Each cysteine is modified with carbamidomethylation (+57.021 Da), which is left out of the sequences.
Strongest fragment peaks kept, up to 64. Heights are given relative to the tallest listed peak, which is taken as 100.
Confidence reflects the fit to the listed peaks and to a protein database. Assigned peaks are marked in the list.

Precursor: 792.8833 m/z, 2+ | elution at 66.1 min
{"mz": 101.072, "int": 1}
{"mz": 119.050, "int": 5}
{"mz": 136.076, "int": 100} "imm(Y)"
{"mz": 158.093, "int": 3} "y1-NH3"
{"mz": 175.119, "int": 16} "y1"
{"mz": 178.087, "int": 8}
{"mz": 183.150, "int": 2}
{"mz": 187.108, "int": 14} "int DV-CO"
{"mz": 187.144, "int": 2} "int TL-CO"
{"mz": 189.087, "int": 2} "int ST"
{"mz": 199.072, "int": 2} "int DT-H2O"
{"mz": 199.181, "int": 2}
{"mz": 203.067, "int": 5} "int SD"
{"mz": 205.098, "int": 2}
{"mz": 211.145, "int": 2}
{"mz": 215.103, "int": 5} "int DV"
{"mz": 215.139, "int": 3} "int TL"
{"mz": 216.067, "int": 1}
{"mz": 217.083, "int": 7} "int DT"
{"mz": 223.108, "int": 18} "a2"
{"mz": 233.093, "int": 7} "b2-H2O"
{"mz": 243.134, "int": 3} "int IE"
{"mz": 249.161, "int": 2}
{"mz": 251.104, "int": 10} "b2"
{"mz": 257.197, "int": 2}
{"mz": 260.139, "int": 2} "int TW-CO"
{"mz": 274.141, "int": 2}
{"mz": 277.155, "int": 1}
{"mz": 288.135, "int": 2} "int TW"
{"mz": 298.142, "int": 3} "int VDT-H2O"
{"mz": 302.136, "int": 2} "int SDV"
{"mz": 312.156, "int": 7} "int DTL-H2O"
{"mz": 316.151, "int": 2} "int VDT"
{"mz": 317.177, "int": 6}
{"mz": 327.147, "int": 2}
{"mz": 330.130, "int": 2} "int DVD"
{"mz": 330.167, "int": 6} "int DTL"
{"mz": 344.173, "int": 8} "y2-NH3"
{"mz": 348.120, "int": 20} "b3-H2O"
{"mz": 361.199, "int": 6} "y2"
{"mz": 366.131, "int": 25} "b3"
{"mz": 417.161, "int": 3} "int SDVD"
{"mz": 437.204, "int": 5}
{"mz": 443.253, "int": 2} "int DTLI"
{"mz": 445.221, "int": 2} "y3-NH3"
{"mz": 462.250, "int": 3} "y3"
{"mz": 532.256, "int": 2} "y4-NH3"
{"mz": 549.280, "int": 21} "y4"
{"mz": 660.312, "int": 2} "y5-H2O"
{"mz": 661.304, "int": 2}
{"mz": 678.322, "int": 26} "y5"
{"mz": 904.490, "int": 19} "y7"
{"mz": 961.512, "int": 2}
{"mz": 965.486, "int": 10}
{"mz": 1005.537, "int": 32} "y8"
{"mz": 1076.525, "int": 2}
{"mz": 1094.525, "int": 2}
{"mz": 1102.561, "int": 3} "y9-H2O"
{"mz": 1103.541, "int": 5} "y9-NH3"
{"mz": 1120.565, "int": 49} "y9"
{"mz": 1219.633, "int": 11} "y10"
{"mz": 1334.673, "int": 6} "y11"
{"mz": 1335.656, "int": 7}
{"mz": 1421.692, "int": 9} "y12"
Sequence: YSDVDTLIESTWR
Match confidence: almost certain, 99%
Next best: nothing close
Modified residues: none | Formula: C70H105N17O25 | Theoretical neutral mass: 1583.7468 Da | Precursor mass error: +3.3 ppm | Share of listed intensity explained: 88% | Bonds covered: 11 of 12 | Source protein: UDP-glucose 4-epimerase (galE, A0AAE6IVK3) | Location: 305-317 | Order taken from the database: none

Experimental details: Experimental condition: material: cell pellet. Digested with trypsin. The instrument in this experiment was Q Exactive.